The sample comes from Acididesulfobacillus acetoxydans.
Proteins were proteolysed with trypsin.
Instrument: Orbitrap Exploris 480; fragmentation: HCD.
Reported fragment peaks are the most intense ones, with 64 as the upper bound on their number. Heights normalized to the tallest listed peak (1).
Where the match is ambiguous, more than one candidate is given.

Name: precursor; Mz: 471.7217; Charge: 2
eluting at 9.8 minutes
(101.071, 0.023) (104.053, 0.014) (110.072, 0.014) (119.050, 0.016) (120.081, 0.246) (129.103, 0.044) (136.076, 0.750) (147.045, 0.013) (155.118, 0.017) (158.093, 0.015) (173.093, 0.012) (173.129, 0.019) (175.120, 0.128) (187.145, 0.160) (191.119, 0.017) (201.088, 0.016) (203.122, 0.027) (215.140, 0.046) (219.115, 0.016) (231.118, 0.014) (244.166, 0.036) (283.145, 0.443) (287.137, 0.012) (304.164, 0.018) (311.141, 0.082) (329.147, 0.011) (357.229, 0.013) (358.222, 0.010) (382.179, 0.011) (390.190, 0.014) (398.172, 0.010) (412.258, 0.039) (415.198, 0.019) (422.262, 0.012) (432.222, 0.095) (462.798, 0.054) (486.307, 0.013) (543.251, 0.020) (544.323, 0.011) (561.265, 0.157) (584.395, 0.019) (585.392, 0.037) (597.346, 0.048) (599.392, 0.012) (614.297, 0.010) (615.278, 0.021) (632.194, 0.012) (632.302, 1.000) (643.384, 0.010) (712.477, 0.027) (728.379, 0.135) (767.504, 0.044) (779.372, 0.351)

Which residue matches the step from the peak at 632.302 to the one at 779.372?
They sit 147.070 apart, and that matches phenylalanine (F) (residue mass 147.068).

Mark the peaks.
y1 +R = 175.120; y2 +E = 304.164; y3 +Q = 432.222; y4 +E = 561.265; y5 +A = 632.302; y6 +F = 779.372; y6 2+ = 390.190; b2 +YF = 311.141; b3 +A = 382.179; y1-NH3 = 158.093; y2-NH3 = 287.137; y3-NH3 = 415.198; y4-H2O = 543.251; y5-H2O = 614.297; y5-NH3 = 615.278; a2 = 283.145; int(AE-CO) = 173.093; int(FA-CO) = 191.119; int(AE) = 201.088; int(FA) = 219.115; int(AEQ) = 329.147; imm(Q) = 101.071; imm(F) = 120.081; imm(Y) = 136.076

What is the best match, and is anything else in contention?
YFAEQER (0.99)

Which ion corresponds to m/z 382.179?
Ion: b3. m/z: 382.179. Corresponds to the first 3 residues (YFA), charge 1+.